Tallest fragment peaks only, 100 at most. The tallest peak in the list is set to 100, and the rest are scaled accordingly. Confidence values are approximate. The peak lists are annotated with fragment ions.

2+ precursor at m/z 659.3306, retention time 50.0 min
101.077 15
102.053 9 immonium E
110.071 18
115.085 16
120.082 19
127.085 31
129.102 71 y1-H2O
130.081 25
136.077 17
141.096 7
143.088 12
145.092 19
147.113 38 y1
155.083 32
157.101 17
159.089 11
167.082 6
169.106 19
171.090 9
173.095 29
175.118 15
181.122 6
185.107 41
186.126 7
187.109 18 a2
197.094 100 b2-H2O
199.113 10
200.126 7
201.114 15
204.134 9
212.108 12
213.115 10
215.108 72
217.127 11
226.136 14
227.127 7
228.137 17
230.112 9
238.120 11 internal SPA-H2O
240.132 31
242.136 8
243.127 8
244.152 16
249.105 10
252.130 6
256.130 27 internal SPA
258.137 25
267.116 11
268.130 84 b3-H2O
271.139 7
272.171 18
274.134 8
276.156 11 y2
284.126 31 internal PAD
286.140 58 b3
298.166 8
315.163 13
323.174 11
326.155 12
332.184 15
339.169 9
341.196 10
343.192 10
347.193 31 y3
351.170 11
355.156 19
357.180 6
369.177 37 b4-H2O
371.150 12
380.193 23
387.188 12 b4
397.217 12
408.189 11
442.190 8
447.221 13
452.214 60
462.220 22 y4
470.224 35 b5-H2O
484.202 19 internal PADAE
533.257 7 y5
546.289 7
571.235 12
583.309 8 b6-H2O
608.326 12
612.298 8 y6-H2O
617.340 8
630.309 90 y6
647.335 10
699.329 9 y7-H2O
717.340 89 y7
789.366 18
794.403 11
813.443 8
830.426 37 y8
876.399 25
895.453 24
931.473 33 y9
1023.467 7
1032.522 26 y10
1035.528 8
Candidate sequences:
#1 [Acetyl]-ATATTLSPADAEK (confidence 0.99)
Modified residues: acetylation on the N-terminus | Elemental formula: C55H92N14O23 | Calculated monoisotopic mass: 1316.6460 Da | Error: +0.5 ppm | Share of listed intensity explained: 45% | Bonds covered: 10 of 12 | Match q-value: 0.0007 | Precursor neutral mass: 1316.647 Da

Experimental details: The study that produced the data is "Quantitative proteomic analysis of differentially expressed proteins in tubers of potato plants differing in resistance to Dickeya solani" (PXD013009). Sample species: Solanum tuberosum. Proteolysis: trypsin. Measurements were performed with Q Exactive as the instrument.